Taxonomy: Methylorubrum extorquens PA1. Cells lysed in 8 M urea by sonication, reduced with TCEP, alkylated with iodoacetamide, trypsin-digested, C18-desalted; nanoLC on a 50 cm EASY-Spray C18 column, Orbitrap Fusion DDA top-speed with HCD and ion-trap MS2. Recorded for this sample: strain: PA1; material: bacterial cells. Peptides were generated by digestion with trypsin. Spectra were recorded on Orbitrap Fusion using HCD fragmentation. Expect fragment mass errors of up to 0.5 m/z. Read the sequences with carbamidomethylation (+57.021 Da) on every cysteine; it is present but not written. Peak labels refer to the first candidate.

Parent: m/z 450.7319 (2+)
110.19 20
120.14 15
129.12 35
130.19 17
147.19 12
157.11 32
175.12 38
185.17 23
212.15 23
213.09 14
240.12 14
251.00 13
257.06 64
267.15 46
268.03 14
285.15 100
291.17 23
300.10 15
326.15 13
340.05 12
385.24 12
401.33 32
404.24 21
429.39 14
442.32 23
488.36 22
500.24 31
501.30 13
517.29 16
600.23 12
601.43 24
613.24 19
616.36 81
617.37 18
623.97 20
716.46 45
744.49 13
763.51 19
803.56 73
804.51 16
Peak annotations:
m/z 147.19: y(1)+
m/z 291.17: y(3)+
m/z 404.24: y(4)+
m/z 616.36: y(6)+
m/z 763.51: y(7)+
m/z 285.15: b(2)+
m/z 129.12: y(1)-H2O+
m/z 267.15: b(2)-H2O+
m/z 257.06: a(2)+
m/z 120.14: imm(F)
m/z 617.37: y(6)+ 13C
ID: HFPDLSGK
Match confidence: 98%
Chemical formula: C41H61N11O12 | Theoretical neutral mass: 899.4501 Da | Precursor mass error: -1.0 ppm | Intensity explained: 41% | Cleavages seen: 5 of 7 | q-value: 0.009 | From protein: Lysine--tRNA ligase (lysS, A0A2N9AQG4)